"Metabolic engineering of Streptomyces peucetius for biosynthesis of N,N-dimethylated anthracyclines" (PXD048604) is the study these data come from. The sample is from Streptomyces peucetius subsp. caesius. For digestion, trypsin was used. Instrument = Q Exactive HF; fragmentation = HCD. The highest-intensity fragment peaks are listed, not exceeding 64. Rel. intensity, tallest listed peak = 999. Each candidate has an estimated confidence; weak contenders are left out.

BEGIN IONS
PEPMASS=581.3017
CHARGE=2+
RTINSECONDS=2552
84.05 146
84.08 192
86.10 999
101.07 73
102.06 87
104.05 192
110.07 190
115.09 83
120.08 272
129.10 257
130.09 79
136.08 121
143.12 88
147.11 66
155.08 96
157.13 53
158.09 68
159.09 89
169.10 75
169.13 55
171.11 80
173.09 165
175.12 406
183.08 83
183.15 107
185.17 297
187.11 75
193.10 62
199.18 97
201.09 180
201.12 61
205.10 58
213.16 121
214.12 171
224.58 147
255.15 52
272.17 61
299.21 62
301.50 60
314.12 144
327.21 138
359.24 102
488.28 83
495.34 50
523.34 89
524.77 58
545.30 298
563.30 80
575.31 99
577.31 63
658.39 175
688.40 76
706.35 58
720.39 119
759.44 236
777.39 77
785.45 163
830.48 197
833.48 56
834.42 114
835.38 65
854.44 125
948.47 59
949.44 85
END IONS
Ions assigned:
- y1 +R, 175.12
- y3 +AL, 359.24
- y4 +E, 488.28
- y5 +G, 545.30
- y6 +L, 658.39
- y7 +T, 759.44
- y8 +A, 830.48
- b2 +EA, 201.09
- y1-NH3, 158.09
- b2-H2O, 183.08
- b3-H2O, 314.12
- a1, 102.06
- a2, 173.09
- internal-LG-CO, 143.12
- internal-LG, 171.11
- imm. E-H2O, 84.05
- imm. L/I, 86.10
- imm. M, 104.05
Suggested sequence: EAMATLGEALR
Match confidence: 99%
Chemical formula: C48H84N14O17S
Bonds covered: 8 of 10
Neutral mass: 1160.589 Da
Order not fixed by the main ion series: E1-A2, A9-L10